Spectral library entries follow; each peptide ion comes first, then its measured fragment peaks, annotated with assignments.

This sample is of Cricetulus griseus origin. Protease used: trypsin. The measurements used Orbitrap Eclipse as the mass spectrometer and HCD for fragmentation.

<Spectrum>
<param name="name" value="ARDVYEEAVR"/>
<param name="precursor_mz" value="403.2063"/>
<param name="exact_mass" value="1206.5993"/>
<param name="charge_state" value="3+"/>
<mz>129.1019 130.0862 133.0429 136.0753 147.1123 149.0735 155.0809 157.0973 157.1329 158.0923 159.0912 170.0607 175.0893 175.1190 185.1282 185.1650 187.1447 203.1218 207.6269 240.1349 250.1525 258.1443 267.6557 270.1571 272.1251 274.1890 288.2029 289.1569 292.0783 338.1773 343.1719 345.2245 377.2042 389.7315 394.2018 394.6982 396.8848 414.2470 442.2391 448.2525 474.2662 490.2867 499.3029 514.2982 534.3015 540.2941 541.3083 575.3040 577.3118 585.2947 589.3281 592.2741 603.3171 605.3015 619.3004 620.3104 621.3030 649.3247 668.3455 674.3411 691.3375 706.3489 707.3613 798.4451</mz>
<height>903 448 95 999 470 280 90 195 310 102 98 117 110 494 167 186 105 136 128 111 125 125 259 91 123 136 273 98 158 106 202 242 158 178 156 195 115 142 578 257 336 167 95 828 916 155 122 225 115 199 134 299 231 344 120 262 108 108 137 108 290 520 152 168</height>
<label>"" "" "" "imm(Y)" "" "" "" "" "" "y1-NH3+" "" "" "" "y1+" "" "" "" "" "" "" "" "" "" "" "" "y2+" "" "" "" "" "b3+" "y3+" "" "" "" "" "" "a4+" "b4+" "" "y4+" "" "" "" "" "" "" "" "a5+" "y5-H2O+" "" "" "y5+" "b5+" "" "" "" "" "" "" "" "" "" ""</label>
</Spectrum>
ID confidence: near certain, 99%

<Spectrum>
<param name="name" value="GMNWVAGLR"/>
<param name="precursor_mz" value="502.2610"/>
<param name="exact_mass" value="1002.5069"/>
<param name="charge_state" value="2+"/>
<mz>110.0710 113.0707 120.0693 120.0805 129.1020 130.0859 130.0973 136.0753 143.1180 147.1123 149.0445 157.1338 159.0907 161.0740 162.0915 175.1188 185.0554 185.1284 189.0689 195.0760 199.0708 199.1803 201.1233 203.0654 207.1126 231.0607 233.1642 235.1076 259.0748 273.1343 274.1871 299.0610 301.1301 303.1103 316.1523 333.1770 344.1433 345.2251 385.2560 404.2133 415.0360 415.1846 416.2597 461.1991 488.2759 489.2870 493.7493 498.3426 515.3293 516.3260 543.2354 551.2830 587.3517 588.3538 627.3785 658.3865 659.3906 701.4085 726.4449 769.3447 772.4750 798.4253 815.4515 856.3789</mz>
<height>130 376 48 999 253 82 46 215 48 151 61 56 116 251 71 255 58 81 179 47 51 56 72 56 206 226 55 73 81 163 407 120 47 125 50 82 105 153 79 108 76 65 572 57 88 104 70 48 609 130 46 112 166 295 78 165 330 288 57 110 73 75 308 187</height>
<label>"" "" "" "" "" "" "" "" "" "" "" "" "imm(W)" "a2+" "" "y1+" "" "" "b2+" "" "" "" "" "" "" "" "" "" "" "" "" "" "" "b3+" "" "" "" "y3+" "" "" "" "" "y4+" "" "" "" "parent-NH3++" "" "y5+" "" "" "" "" "" "" "" "" "y6+" "" "" "" "y7-NH3+" "y7+" ""</label>
</Spectrum>
ID confidence: near certain, 99%

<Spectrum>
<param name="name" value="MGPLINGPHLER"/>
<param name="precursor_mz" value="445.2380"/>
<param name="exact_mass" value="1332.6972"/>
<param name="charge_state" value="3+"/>
<mz>147.1132 149.0451 155.0814 159.0920 161.0734 171.1132 175.1189 180.1024 183.1483 185.1650 189.0695 199.1802 211.1442 215.1435 217.7321 217.7570 227.1738 268.1660 326.1822 341.0174 353.2552 354.6917 355.1986 359.0281 382.5522 394.1982 394.6956 403.2043 411.7132 413.7586 417.2451 429.0872 459.7442 468.2555 484.0330 524.7973 527.7589 554.3063 573.3240 592.8307 593.3173 601.8325 639.3197 650.3665 651.3531 703.4060 708.3802 713.4254 721.3931 743.4319 778.4205 805.4058 822.4215 935.5098 1048.5978</mz>
<height>106 206 282 94 123 96 185 66 332 80 74 211 216 62 60 68 87 316 80 574 120 144 84 999 940 81 96 96 252 72 144 176 137 545 59 368 65 90 246 66 75 206 59 71 167 72 428 61 105 68 168 102 822 289 104</height>
<label>"" "" "internal GP" "" "a2+" "" "y1+" "" "internal PL-CO" "" "b2+" "internal LI-CO" "internal PL" "" "" "" "internal LI" "internal GPL" "y5++" "" "" "y6++" "" "" "y10+++" "" "" "y7-NH3++" "y7++" "" "y3+" "" "y8-NH3++" "y8++" "" "y9++" "" "y4+" "y10++" "y11-H2O++" "y11-NH3++" "y11++" "" "" "y5+" "" "y6+" "" "" "" "" "y7-NH3+" "y7+" "y8+" "y9+"</label>
</Spectrum>
ID confidence: near certain, 99%